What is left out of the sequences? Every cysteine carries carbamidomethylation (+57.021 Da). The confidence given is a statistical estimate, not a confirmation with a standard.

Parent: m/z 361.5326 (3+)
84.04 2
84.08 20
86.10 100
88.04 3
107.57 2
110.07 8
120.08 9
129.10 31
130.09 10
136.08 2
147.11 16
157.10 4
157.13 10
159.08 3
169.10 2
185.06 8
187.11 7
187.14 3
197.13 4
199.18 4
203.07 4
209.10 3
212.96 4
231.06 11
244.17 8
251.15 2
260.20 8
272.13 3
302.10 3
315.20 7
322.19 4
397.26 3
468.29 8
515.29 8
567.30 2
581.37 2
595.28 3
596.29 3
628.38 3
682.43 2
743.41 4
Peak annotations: 147.11 is y1, 260.20 is y2, 397.26 is y3, 468.29 is y4, 581.37 is y5, 682.43 is y6, 129.10 is y1-H2O, 130.09 is y1-NH3, 187.11 is a2, 203.07 is internal DD-CO, 209.10 is internal AH, 231.06 is internal DD, 251.15 is internal HL, 302.10 is internal DDA, 322.19 is internal LAH, 84.08 is Imm-K-NH3, 86.10 is Imm-L/I, 88.04 is Imm-D, 110.07 is Imm-H
Assignment: VDDATLAHLK 0.99
Modified residues: none
Calculated monoisotopic mass: 1081.5768 Da
Share of listed intensity explained: 71%
Bonds covered: 6 of 9
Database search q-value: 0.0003
Measured neutral mass: 1081.576 Da
Stretches of unproven order: V1-A4

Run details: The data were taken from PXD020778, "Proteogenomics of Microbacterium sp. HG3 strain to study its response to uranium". The sample is from Microbacterium sp. Sample conditions: strain: HG3. Enzyme used for proteolysis: trypsin. MS/MS acquired on Q Exactive HF.